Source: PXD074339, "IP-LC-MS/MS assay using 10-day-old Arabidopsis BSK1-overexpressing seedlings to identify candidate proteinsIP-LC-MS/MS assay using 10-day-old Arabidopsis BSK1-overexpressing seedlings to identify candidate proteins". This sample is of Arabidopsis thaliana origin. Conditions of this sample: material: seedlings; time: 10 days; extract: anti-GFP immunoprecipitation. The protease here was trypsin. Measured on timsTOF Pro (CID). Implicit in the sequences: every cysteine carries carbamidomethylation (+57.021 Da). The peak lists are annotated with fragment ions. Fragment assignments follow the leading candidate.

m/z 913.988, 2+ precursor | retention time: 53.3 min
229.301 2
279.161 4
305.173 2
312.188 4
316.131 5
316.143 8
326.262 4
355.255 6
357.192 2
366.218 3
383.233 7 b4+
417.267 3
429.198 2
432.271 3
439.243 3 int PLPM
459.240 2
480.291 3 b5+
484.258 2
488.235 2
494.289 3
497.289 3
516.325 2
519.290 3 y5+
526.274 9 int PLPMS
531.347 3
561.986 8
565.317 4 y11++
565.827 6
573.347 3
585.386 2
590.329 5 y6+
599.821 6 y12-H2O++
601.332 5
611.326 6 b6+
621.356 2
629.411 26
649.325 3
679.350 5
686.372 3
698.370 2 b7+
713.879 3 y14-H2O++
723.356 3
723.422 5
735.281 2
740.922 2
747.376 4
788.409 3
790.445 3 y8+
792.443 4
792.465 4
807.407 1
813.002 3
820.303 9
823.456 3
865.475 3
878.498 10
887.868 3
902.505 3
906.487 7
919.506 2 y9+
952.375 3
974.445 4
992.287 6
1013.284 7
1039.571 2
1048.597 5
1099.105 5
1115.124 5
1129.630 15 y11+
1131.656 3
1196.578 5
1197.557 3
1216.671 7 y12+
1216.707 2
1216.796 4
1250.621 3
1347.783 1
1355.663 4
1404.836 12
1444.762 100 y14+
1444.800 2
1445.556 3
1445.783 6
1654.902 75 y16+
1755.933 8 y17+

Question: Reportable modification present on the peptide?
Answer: None to report.

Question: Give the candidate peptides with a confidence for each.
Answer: ATPLPMSPLESLASSAVR [confident, 99%]

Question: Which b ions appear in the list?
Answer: b4, b5, b6 and b7.

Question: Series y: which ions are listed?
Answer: y5, y6, y8, y9, y11, y12, y14, y16 and y17.